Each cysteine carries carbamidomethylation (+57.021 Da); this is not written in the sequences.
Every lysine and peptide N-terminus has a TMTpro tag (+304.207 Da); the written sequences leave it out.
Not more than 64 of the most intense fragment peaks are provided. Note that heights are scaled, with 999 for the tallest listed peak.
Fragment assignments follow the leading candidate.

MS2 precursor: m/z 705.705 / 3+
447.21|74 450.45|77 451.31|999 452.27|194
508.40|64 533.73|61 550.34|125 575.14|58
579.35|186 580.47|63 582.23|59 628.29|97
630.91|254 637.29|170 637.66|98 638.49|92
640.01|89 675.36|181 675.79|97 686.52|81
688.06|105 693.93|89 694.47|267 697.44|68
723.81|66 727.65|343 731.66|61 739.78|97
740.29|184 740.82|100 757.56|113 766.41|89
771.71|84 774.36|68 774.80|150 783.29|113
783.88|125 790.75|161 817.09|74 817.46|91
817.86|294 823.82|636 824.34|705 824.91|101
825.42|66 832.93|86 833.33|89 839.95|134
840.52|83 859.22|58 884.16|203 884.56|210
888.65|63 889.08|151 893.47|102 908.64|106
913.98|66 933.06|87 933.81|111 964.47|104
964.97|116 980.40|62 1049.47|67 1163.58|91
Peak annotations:
| m/z | ion |
|---|---|
| 451.31 | y1 |
| 550.34 | y2 |
| 637.29 | y3 |
| 766.41 | y4 |
| 533.73 | y6++ |
| 686.52 | y9++ |
| 1049.47 | b6 |
| 1163.58 | b7 |
| 582.23 | b7++ |
| 675.36 | b8++ |
| 739.78 | b9++ |
| 774.36 | b10-H2O++ |
| 783.29 | b10++ or b4-H2O |
Candidate sequences:
1. FYEGTFNWESVK (prob. 99%)
Theoretical neutral mass: 2114.0970 Da
Intensity explained: 24%
Bonds covered: 7 of 11
From protein: Rho GTPase-activating protein 18 (ARHGAP18, Q8N392)
Position in protein: 384-395
Taxon: Homo sapiens
Observed mass: 2114.093 Da

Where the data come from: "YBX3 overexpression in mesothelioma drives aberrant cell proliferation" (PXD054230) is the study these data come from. The biological source of the sample is Homo sapiens. The sample: material: cultured cells; mixed conditions: mesothelioma patient-derived cell lines 7T, 8T, 13T and healthy primary control cells. The proteins had been digested by trypsin. The mass spectrometer used was Orbitrap Fusion Lumos, with CID as the fragmentation method. The fragment scans are low resolution (about ±0.5 m/z).